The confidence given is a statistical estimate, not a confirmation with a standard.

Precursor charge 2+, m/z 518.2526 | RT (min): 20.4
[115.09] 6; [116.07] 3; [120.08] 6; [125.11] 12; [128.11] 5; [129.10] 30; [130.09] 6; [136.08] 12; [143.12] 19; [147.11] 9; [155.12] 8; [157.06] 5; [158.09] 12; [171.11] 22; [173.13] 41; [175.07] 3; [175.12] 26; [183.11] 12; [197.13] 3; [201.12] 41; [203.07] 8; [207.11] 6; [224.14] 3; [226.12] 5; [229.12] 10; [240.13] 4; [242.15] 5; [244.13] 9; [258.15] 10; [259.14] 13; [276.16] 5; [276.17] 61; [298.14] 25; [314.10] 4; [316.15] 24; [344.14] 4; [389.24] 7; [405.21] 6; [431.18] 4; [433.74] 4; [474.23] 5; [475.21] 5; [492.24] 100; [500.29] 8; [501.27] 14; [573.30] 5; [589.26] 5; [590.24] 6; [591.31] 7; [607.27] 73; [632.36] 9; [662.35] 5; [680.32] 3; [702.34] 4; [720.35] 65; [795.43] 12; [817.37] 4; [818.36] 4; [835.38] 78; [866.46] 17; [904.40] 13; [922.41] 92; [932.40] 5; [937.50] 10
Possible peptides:
- LSDLDSETR - 0.99
Monoisotopic mass: 1034.4880 Da
Mass error: +2.5 ppm
Matched intensity: 71%
Backbone bonds with an ion: 8 of 8
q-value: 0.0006
From protein: Nuclear migration protein nudC (Nudc, O35685)
Location: 277-285
Neutral mass: 1034.491 Da
Order taken from the database: none
Peak annotations:
[115.09] 6 = unknown; [116.07] 3 = unknown; [120.08] 6 = unknown; [125.11] 12 = unknown; [128.11] 5 = unknown; [129.10] 30 = unknown; [130.09] 6 = unknown; [136.08] 12 = unknown; [143.12] 19 = unknown; [147.11] 9 = unknown; [155.12] 8 = unknown; [157.06] 5 = unknown; [158.09] 12 = y1-NH3+; [171.11] 22 = unknown; [173.13] 41 = a2+; [175.07] 3 = int(SD-CO); [175.12] 26 = y1+; [183.11] 12 = b2-H2O+; [197.13] 3 = unknown; [201.12] 41 = b2+; [203.07] 8 = int(SD); [207.11] 6 = unknown; [224.14] 3 = unknown; [226.12] 5 = unknown; [229.12] 10 = int(DL); [240.13] 4 = unknown; [242.15] 5 = unknown; [244.13] 9 = unknown; [258.15] 10 = unknown; [259.14] 13 = y2-NH3+; [276.16] 5 = unknown; [276.17] 61 = y2+; [298.14] 25 = b3-H2O+; [314.10] 4 = unknown; [316.15] 24 = b3+; [344.14] 4 = int(DLD); [389.24] 7 = unknown; [405.21] 6 = y3+; [431.18] 4 = int(SDLD); [433.74] 4 = unknown; [474.23] 5 = y4-H2O+; [475.21] 5 = y4-NH3+; [492.24] 100 = y4+; [500.29] 8 = unknown; [501.27] 14 = unknown; [573.30] 5 = unknown; [589.26] 5 = y5-H2O+; [590.24] 6 = y5-NH3+; [591.31] 7 = unknown; [607.27] 73 = y5+; [632.36] 9 = unknown; [662.35] 5 = unknown; [680.32] 3 = unknown; [702.34] 4 = y6-H2O+; [720.35] 65 = y6+; [795.43] 12 = unknown; [817.37] 4 = y7-H2O+; [818.36] 4 = y7-NH3+; [835.38] 78 = y7+; [866.46] 17 = unknown; [904.40] 13 = y8-H2O+; [922.41] 92 = y8+; [932.40] 5 = unknown; [937.50] 10 = unknown

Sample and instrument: Sampled organism(s): Mus musculus. Proteolytic enzyme: trypsin. Instrument and fragmentation method: Q Exactive HF, HCD.